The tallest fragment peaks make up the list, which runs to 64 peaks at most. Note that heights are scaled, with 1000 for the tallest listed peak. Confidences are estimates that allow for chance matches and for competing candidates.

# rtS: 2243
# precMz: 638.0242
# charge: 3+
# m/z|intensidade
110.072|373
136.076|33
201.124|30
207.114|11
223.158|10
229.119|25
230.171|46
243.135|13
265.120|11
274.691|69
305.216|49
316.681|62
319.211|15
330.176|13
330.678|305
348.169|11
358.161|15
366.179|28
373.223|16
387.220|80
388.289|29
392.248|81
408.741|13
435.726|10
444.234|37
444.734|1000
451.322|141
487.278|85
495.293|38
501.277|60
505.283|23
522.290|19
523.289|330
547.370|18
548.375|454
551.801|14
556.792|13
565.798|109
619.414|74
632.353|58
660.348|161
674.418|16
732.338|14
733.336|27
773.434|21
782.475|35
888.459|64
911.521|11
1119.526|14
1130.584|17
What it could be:
1. (tmtpro)-SMHLDIEYAPK(tmtpro), 0.99
PTMs: a TMTpro tag on the N-terminus and a TMTpro tag on K11; Elemental formula: C74[13C]14H140N16[15N]4O24S; Bond coverage: 10 of 10; Protein match: Neural cell adhesion molecule 2 (Ncam2, O35136)
What each peak is:
m/z 451.322: y1+
m/z 548.375: y2+
m/z 274.691: y2++
m/z 619.414: y3+
m/z 782.475: y4+
m/z 911.521: y5+
m/z 392.248: b1+
m/z 523.289: b2+
m/z 660.348: b3+
m/z 330.678: b3++
m/z 773.434: b4+
m/z 387.220: b4++
m/z 888.459: b5+
m/z 444.734: b5++
m/z 501.277: b6++
m/z 1130.584: b7+
m/z 565.798: b7++
m/z 505.283: b2-H2O+
m/z 435.726: b5-H2O++
m/z 556.792: b7-H2O++
m/z 495.293: a2+
m/z 632.353: precursor-NH3+++
m/z 201.124: internal-LD-CO
m/z 229.119: internal-LD
m/z 243.135: internal-IE
m/z 358.161: internal-DIE
m/z 366.179: internal-HLD
m/z 110.072: H immonium
m/z 136.076: Y immonium
m/z 305.216: intact tag

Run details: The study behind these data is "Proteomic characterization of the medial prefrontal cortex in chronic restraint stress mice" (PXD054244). The sample comes from Mus musculus. The digestion used trypsin. Instrument = Orbitrap Fusion Lumos.